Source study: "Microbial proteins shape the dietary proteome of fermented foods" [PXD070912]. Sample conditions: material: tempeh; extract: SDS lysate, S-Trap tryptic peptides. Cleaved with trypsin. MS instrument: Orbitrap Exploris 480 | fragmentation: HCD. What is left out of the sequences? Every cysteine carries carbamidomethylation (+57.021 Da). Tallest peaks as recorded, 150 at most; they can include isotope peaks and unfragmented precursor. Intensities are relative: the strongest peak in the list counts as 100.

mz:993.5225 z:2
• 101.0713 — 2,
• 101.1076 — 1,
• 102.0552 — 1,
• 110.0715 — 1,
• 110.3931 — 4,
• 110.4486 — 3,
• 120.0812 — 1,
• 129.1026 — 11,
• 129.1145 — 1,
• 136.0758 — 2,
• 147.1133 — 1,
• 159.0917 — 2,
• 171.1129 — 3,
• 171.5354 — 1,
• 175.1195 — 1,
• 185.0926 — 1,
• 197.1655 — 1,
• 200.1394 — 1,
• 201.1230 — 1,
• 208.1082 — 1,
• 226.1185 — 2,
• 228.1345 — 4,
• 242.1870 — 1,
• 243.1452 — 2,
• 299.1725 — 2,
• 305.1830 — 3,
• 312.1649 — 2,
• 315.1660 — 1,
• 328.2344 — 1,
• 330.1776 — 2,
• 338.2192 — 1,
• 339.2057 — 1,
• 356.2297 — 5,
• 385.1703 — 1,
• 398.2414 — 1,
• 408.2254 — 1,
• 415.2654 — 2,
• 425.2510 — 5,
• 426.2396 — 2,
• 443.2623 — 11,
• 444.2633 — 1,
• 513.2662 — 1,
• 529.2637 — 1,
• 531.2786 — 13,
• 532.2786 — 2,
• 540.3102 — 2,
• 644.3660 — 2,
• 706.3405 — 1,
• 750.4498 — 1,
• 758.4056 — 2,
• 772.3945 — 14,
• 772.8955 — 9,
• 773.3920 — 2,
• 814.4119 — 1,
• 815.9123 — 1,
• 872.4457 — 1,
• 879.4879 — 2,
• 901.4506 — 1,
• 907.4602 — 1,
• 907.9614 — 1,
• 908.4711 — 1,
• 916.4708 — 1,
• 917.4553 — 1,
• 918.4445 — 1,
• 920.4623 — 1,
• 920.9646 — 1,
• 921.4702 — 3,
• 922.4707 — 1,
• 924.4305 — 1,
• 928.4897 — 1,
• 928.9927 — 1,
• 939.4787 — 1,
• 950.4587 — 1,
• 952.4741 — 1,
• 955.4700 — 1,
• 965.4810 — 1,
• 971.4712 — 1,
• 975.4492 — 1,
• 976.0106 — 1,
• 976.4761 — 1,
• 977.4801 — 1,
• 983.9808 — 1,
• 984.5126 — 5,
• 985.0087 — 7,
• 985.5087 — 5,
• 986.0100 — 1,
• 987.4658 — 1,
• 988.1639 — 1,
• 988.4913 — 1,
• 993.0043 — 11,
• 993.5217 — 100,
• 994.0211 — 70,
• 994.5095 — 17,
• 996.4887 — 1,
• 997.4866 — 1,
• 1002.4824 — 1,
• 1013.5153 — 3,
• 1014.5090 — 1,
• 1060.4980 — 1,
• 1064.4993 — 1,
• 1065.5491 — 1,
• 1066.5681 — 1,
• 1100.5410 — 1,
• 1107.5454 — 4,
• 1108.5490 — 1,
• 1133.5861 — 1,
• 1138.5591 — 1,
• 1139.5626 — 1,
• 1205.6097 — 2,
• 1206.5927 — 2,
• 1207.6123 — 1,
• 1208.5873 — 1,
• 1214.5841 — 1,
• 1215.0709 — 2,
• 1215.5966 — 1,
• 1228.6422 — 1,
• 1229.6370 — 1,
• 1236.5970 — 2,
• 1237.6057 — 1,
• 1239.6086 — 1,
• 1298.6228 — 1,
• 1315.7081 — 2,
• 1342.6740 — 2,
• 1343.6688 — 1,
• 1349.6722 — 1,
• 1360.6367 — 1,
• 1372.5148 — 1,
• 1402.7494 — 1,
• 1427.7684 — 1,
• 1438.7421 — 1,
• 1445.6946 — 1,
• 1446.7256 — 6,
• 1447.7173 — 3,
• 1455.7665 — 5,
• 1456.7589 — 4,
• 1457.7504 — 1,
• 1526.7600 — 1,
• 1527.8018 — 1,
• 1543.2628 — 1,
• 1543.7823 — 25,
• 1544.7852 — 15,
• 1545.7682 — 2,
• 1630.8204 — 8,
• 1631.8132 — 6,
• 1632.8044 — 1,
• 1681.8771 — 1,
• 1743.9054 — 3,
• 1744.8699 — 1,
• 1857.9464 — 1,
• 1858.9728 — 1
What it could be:
- KNISPPLEWYNLPEGTK (0.99)
Modifications: none | Elemental formula: C92H140N22O27 | Mass error: +2.3 ppm | Intensity explained: 78% | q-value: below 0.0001 | Precursor neutral mass: 1985.030 Da | Stretches of unproven order: P13-E14, G15-T16
Annotation:
147.11: y1
305.18: y3
531.28: y5
644.37: y6
758.41: y7
921.47: y8
1107.55: y9
1236.60: y10
1349.67: y11
1446.73: y12
1543.78: y13
772.39: y13²⁺
1630.82: y14
815.91: y14²⁺
1743.91: y15
872.45: y15²⁺
1857.95: y16
243.15: b2
356.23: b3
443.26: b4
540.31: b5
750.45: b7
879.49: b8
1228.64: b10
1342.67: b11
1455.77: b12
1681.88: b14
920.46: b16²⁺
129.10: y1-H2O
513.27: y5-H2O
1526.76: y13-NH3
226.12: b2-NH3
338.22: b3-H2O
339.21: b3-NH3
425.25: b4-H2O
426.24: b4-NH3
1438.74: b12-NH3
101.11: a1
328.23: a3
415.27: a4
1427.77: a12
984.51: precursor-H2O²⁺
985.01: precursor-NH3²⁺
993.52: precursor²⁺
185.09: internal SP
200.14: internal NI-CO
201.12: internal IS
228.13: internal NI
315.17: internal NIS
385.17: internal PEGT
102.06: imm E
136.08: imm Y
159.09: imm W
444.26: b4 M+1
532.28: y5 M+1
772.90: y13²⁺ M+1
773.39: y13²⁺ M+2
920.96: b16²⁺ M+1
922.47: y8 M+1
985.51: precursor-NH3²⁺ M+1
986.01: precursor-NH3²⁺ M+2
994.02: precursor²⁺ M+1
1108.55: y9 M+1
1229.64: b10 M+1
1237.61: y10 M+1
1343.67: b11 M+1
1447.72: y12 M+1
1456.76: b12 M+1
1457.75: b12 M+2
1544.79: y13 M+1
1631.81: y14 M+1
1632.80: y14 M+2